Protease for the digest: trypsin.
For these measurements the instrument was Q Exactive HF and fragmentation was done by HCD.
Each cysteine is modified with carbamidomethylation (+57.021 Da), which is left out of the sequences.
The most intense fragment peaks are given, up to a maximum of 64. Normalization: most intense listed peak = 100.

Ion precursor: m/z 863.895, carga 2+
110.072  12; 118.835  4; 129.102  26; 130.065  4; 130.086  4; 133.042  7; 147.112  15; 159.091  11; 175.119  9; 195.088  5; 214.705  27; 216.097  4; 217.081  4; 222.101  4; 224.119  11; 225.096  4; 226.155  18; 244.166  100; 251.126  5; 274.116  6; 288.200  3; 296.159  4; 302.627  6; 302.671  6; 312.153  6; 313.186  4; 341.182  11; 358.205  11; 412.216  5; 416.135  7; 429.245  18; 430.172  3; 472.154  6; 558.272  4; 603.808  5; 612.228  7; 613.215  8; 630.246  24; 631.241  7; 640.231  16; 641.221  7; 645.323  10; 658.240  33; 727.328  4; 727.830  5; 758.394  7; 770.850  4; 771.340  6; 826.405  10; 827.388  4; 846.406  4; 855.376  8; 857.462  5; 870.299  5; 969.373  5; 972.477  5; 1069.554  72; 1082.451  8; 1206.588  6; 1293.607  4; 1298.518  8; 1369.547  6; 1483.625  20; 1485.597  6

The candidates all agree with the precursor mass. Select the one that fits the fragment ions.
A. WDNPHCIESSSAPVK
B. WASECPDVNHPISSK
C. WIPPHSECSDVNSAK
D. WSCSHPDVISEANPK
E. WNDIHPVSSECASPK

Option D.

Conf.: 99%
Labelled peaks:
mz,ion
244.166,y2
1069.554,y10
658.240,b5
129.102,y1-H2O
1483.625,b13
226.155,y2-H2O
429.245,y4
640.231,b5-H2O
147.112,y1
110.072,immonium H
341.182,y3-NH3
159.091,immonium W
358.205,y3
645.323,y6
1082.451,b9
855.376,precursor-NH3²⁺
1298.518,b11
758.394,y7
133.042,immonium C(cam)
416.135,b3-H2O
472.154,int(SCSH)
274.116,b2
312.153,int(PDV)
1369.547,b12
1206.588,y11
870.299,b7
857.462,y8
969.373,b8
727.830,y13²⁺ M+1
972.477,y9
603.808,y11²⁺
412.216,y4-NH3
727.328,y13²⁺
130.086,y1-NH3
770.850,y14²⁺
225.096,int(SH)
217.081,int(SE)